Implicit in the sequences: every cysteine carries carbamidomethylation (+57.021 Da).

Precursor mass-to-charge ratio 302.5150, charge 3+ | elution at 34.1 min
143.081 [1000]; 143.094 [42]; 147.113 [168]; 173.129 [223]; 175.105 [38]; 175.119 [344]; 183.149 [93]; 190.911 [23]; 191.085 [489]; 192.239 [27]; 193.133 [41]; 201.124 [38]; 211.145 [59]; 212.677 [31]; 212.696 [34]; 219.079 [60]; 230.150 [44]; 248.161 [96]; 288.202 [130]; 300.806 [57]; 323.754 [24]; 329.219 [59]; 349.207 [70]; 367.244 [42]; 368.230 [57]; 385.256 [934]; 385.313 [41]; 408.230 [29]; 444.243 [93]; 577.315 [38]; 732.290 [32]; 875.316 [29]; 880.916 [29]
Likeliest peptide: SLKDITTK (firm, 99%)
Elemental formula: C39H72N10O14
Mass error: +0.2 ppm
Bond coverage: 6 of 7
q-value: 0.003
Neutral mass: 904.523 Da
Marked peaks: 173.129 -> a2 | 147.113 -> y1 | 248.161 -> y2 | 444.243 -> b4 | 349.207 -> y3 | 329.219 -> b3 | 230.150 -> y2-H2O | 201.124 -> b2 | 577.315 -> y5 | 175.105 -> y3 2+

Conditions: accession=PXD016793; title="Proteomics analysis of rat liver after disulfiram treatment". The sample analysed here came from Rattus norvegicus. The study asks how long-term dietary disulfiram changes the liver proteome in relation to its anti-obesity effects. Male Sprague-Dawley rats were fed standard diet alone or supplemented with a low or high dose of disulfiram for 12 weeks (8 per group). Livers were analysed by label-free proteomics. Recorded for this sample: strain: Sprague-Dawley; material: liver; treatment: disulfiram; dose: 100 mg/kg body weight; medium: standard diet; time: 12 weeks. Protease: trypsin. Instrument: Q Exactive (fragmentation by HCD).